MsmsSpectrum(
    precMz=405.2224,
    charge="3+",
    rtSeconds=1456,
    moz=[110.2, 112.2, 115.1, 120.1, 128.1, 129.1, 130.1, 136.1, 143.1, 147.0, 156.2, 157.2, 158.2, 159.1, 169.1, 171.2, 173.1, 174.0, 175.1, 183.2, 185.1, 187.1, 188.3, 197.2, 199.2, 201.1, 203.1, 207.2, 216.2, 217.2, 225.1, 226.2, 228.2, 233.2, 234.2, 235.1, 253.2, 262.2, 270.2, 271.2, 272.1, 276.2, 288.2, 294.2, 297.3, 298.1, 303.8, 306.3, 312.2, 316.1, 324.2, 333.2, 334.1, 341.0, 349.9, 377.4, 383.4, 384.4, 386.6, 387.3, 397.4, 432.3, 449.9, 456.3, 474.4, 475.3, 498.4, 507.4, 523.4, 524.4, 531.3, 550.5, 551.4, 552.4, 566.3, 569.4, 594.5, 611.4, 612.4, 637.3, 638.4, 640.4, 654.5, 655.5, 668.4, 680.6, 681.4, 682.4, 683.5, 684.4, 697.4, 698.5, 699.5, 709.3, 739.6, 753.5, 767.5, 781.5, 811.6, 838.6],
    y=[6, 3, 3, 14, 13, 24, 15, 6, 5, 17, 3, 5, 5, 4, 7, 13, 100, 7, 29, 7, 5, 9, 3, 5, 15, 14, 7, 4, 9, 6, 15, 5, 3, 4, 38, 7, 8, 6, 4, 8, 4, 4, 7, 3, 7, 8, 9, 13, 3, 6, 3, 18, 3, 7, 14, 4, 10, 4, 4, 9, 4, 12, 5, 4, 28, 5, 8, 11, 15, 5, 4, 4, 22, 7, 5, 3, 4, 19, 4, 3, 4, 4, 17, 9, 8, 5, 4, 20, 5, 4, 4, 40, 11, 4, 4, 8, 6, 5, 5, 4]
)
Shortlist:
1) SIDSISHSVLR 99%
Modifications: none | Theoretical neutral mass: 1212.6463 Da | Precursor error: -0.7 ppm | Intensity explained: 35% | Bond coverage: 7 of 10 | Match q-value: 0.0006 | Order not fixed by the main ion series: S1-I2, S4-I5, V9-L10
Peaks accounted for:
- 110.2: immonium H
- 173.1: a2
- 175.1: y1
- 183.2: b2-H2O
- 201.1: b2
- 298.1: b3-H2O
- 306.3: y5++
- 316.1: b3
- 349.9: y6++
- 387.3: y3
- 456.3: y4-H2O
- 474.4: y4
- 475.3: y4 13C
- 507.4: y9++
- 611.4: y5
- 612.4: y5 13C
- 698.5: y6
- 699.5: y6 13C

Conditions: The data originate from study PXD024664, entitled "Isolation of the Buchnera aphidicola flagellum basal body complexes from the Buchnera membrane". The biological source of the sample is Buchnera aphidicola str. APS (Acyrthosiphon pisum). Conditions of this sample: strain: APS (symbiont of Acyrthosiphon pisum); material: Buchnera cells isolated from pea aphids; host: Acyrthosiphon pisum line LSR1, 4th instar. The peptides come from proteins digested with trypsin. Acquisition instrument: Orbitrap Fusion. The fragment scans are low resolution (about ±0.5 m/z).